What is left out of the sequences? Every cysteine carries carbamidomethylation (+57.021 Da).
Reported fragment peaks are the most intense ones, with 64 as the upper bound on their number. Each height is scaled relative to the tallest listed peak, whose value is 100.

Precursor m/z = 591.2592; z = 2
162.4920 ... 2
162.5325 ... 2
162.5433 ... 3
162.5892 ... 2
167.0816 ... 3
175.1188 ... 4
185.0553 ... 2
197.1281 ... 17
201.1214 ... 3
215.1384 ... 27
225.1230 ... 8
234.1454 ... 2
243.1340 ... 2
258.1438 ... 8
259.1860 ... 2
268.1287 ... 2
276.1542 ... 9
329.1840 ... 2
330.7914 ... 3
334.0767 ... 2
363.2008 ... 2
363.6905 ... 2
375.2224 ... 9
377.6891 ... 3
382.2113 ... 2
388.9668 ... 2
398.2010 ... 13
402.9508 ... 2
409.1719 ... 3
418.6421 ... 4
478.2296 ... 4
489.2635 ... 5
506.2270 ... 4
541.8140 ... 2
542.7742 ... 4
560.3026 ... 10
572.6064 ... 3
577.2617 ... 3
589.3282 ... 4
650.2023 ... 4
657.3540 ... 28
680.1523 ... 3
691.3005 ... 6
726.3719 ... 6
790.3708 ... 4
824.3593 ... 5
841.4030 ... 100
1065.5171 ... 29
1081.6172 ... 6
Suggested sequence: ELDS[Phospho]PANVEK [0.99]
Molecular formula: C46H77N12O22P; Calculated mass: 1180.5013 Da; Error: +2.2 ppm; Cleavages seen: 7 of 9; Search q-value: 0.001; Observed mass: 1180.504 Da; Order taken from the database: E1-L2, E9-K10
Fragment annotation: y8-H3PO4 841.4030, y6 657.3540, a2 215.1384, y5 560.3026, y3 375.2224, y2 276.1542, y2-H2O 258.1438, b2-H2O 225.1230, y7-H3PO4 726.3719, y4 489.2635, y7 824.3593, y6++ 329.1840, y7-H3PO4++ 363.6905, b2 243.1340

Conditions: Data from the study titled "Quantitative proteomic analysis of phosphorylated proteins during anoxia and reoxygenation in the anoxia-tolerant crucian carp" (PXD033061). The origin of the sample is Carassius carassius. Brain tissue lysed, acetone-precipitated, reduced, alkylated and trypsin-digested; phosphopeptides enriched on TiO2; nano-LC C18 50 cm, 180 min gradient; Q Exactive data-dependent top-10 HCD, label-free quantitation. The protease here was trypsin. Recorded on Q Exactive.